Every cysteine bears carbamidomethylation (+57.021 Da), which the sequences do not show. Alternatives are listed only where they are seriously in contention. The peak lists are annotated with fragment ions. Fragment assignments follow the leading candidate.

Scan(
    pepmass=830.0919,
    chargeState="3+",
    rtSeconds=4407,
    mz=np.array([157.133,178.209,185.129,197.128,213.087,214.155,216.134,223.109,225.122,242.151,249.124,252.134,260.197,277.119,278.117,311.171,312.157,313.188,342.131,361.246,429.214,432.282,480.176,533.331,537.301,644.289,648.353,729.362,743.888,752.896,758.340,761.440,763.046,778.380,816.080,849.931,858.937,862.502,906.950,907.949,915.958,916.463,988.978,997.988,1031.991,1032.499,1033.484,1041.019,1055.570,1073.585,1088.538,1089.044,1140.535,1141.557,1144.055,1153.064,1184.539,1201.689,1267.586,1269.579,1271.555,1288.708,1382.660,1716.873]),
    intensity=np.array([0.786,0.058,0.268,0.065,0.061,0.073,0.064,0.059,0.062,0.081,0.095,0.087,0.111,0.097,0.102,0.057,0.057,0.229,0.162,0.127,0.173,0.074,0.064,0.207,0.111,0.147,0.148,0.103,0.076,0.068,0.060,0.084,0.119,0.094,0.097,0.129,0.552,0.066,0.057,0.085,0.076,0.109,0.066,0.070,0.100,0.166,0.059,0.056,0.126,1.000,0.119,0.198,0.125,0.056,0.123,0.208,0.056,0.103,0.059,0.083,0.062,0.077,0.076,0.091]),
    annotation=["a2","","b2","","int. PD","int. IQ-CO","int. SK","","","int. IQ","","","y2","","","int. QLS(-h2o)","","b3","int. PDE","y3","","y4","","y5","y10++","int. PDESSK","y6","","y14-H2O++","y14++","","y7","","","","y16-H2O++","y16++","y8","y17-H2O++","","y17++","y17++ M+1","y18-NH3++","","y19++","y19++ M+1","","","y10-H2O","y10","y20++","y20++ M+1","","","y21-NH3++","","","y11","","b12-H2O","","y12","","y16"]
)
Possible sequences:
1) AIQLS(-h2o)YNPDESSKPNTIDTATLK (0.75)
2) AIQLSYNPD(-h2o)ESSKPNTIDTATLK (0.05)
The doubt is over which residue is modified.
Neutral mass: 2487.254 Da

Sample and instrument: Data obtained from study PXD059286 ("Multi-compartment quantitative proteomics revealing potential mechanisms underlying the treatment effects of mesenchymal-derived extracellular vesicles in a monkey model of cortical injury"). Sample organism: Macaca mulatta. Experimental condition: material: depleted plasma; health: cortical injury of primary motor cortex; time: 14 days after injury (before second infusion). Proteolytic enzyme: trypsin. Recorded with HCD fragmentation (instrument: Orbitrap Fusion Lumos).